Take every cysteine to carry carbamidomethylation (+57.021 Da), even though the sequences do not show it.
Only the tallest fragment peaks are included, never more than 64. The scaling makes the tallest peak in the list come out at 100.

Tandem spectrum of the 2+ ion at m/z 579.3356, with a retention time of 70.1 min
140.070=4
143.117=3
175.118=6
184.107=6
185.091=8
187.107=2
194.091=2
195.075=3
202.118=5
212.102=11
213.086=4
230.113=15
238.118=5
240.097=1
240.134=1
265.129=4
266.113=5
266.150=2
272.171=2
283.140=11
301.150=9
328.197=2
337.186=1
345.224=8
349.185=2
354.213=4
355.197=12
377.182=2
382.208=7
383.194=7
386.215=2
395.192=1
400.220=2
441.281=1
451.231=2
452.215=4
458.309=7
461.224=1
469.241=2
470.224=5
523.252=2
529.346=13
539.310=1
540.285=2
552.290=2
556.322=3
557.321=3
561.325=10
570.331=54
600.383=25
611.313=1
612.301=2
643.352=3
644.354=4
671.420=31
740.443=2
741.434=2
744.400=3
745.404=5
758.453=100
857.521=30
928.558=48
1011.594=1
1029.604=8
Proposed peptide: QTAVSAAALGLR
ID confidence: 0.99
Modifications: none
Molecular formula: C49H88N16O16
Calculated monoisotopic mass: 1156.6564 Da
Error: +0.2 ppm
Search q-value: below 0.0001
Protein match: Conserved protein (Rv3269, P96874)
Location: 38-49
Organism: Mycobacterium tuberculosis
Neutral mass: 1156.657 Da
Peak annotations:
175.12	y1
345.22	y3
458.31	y4
529.35	y5
600.38	y6
671.42	y7
758.45	y8
857.52	y9
928.56	y10
1029.60	y11
230.11	b2
301.15	b3
400.22	b4
328.20	y3-NH3
441.28	y4-NH3
740.44	y8-H2O
1011.59	y11-H2O
212.10	b2-H2O
213.09	b2-NH3
283.14	b3-H2O
382.21	b4-H2O
383.19	b4-NH3
469.24	b5-H2O
470.22	b5-NH3
611.31	b7-H2O
612.30	b7-NH3
202.12	a2
570.33	precursor-H2O^2+
187.11	int VS

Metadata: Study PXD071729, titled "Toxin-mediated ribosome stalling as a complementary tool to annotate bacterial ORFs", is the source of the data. The material is from Mycobacterium tuberculosis H37Rv. Digestion protease: trypsin. The experiment used Orbitrap Eclipse as its mass spectrometer.